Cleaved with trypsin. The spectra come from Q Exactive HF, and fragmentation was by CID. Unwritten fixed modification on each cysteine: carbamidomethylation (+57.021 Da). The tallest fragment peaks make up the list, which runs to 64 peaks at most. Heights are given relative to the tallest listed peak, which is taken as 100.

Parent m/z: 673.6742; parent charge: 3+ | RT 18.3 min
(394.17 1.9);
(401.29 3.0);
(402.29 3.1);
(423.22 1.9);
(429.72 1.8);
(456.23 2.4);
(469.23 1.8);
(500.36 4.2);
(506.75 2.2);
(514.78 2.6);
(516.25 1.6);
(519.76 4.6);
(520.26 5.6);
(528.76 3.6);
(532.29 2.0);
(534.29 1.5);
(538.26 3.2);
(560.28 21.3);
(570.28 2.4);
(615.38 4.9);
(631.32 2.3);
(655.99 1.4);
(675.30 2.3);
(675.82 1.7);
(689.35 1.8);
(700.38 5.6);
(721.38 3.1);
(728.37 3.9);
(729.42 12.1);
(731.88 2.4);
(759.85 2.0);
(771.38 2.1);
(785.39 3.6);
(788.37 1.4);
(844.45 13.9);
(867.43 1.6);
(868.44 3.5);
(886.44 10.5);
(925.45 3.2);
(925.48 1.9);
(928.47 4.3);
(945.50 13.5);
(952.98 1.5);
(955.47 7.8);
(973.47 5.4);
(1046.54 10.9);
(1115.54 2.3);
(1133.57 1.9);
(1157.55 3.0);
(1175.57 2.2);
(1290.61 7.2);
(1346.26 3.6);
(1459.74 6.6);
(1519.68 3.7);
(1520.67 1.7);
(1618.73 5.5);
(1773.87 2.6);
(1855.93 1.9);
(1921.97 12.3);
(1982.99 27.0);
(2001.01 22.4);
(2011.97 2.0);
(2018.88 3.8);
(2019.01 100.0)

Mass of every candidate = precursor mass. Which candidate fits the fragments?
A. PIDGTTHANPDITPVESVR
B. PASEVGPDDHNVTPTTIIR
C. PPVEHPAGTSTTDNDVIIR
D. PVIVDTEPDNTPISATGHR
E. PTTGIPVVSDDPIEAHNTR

Answer: C
b and y ions matched in the spectrum: 1 for A, 3 for B, 20 for C, 1 for D and 1 for E.

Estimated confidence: 99%
Labelled peaks:
mz,ion
401.29,y3
500.36,y4
615.38,y5
729.42,y6
844.45,y7
945.50,y8
1046.54,y9
1133.57,y10
1459.74,y14
1921.97,y18
423.22,b4
560.28,b5
728.37,b7
785.39,b8
886.44,b9
973.47,b10
1175.57,b12
1290.61,b13
1519.68,b15
1618.73,b16
928.47,y8-NH3
514.78,y9-H2O²⁺
721.38,y14-H2O²⁺
952.98,y18-NH3²⁺
868.44,b9-H2O
955.47,b10-H2O
528.76,b11-H2O²⁺
1157.55,b12-H2O
532.29,a5
700.38,a7
2019.01,precursor
631.32,internal-PVEHPA